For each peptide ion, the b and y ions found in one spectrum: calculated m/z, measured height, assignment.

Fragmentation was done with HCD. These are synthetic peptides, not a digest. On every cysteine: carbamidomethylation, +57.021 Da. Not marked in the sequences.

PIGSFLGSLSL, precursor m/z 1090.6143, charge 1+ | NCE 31
```
m_z 211.144 | i 43 | ann b2
m_z 219.134 | i 11 | ann y2
m_z 268.166 | i 62 | ann b3
m_z 355.198 | i 83 | ann b4
m_z 476.271 | i 4 | ann y5
m_z 502.266 | i 100 | ann b5
m_z 589.356 | i 19 | ann y6
m_z 615.350 | i 81 | ann b6
m_z 672.372 | i 26 | ann b7
m_z 736.424 | i 9 | ann y7
m_z 759.404 | i 51 | ann b8
m_z 872.488 | i 29 | ann b9
m_z 880.477 | i 4 | ann y9
m_z 959.520 | i 24 | ann b10
m_z 993.562 | i 4 | ann y10
```

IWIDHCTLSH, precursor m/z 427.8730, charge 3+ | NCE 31
```
m_z 156.077 | i 100 | ann y1
m_z 243.109 | i 42 | ann y2
m_z 300.171 | i 16 | ann b2
m_z 377.669 | i 34 | ann y6++
m_z 435.182 | i 36 | ann y7++
m_z 457.241 | i 12 | ann y4
m_z 491.724 | i 29 | ann y8++
m_z 584.764 | i 31 | ann y9++
m_z 617.271 | i 27 | ann y5
m_z 754.330 | i 18 | ann y6
m_z 869.357 | i 35 | ann y7
m_z 982.441 | i 8 | ann y8
```

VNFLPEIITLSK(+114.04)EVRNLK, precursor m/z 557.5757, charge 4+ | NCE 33
```
m_z 147.113 | i 5 | ann y1
m_z 214.119 | i 20 | ann b2
m_z 260.197 | i 2 | ann y2
m_z 315.208 | i 2 | ann y5++
m_z 361.187 | i 27 | ann b3
m_z 374.240 | i 2 | ann y3
m_z 434.589 | i 2 | ann y10+++
m_z 472.284 | i 3 | ann y11+++
m_z 474.271 | i 17 | ann b4
m_z 500.799 | i 4 | ann y7++
m_z 530.341 | i 6 | ann y4
m_z 544.315 | i 28 | ann y8++
m_z 571.324 | i 3 | ann b5
m_z 585.344 | i 31 | ann y14+++
m_z 600.857 | i 35 | ann y9++
m_z 629.409 | i 4 | ann y5
m_z 651.380 | i 100 | ann y10++
m_z 700.366 | i 18 | ann b6
m_z 707.922 | i 55 | ann y11++
m_z 758.452 | i 5 | ann y6
m_z 764.464 | i 21 | ann y12++
m_z 813.451 | i 11 | ann b7
m_z 828.986 | i 11 | ann y13++
m_z 877.512 | i 40 | ann y14++
m_z 934.054 | i 4 | ann y15++
m_z 1000.590 | i 2 | ann y7
m_z 1087.622 | i 9 | ann y8
m_z 1200.706 | i 2 | ann y9
m_z 1301.754 | i 3 | ann y10
```

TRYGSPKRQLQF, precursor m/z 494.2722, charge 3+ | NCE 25
```
m_z 166.086 | i 33 | ann y1
m_z 565.273 | i 33 | ann b5
m_z 594.336 | i 33 | ann b10++
m_z 658.365 | i 100 | ann b11++
```

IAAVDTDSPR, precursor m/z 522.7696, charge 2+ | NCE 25
```
m_z 185.128 | i 72 | ann b2
m_z 256.166 | i 52 | ann b3
m_z 272.172 | i 3 | ann y2
m_z 355.234 | i 13 | ann b4
m_z 359.204 | i 9 | ann y3
m_z 395.190 | i 4 | ann y7++
m_z 430.709 | i 10 | ann y8++
m_z 466.228 | i 5 | ann y9++
m_z 470.261 | i 6 | ann b5
m_z 474.231 | i 9 | ann y4
m_z 575.278 | i 22 | ann y5
m_z 686.336 | i 2 | ann b7
m_z 690.305 | i 96 | ann y6
m_z 789.374 | i 46 | ann y7
m_z 860.411 | i 100 | ann y8
m_z 931.448 | i 36 | ann y9
```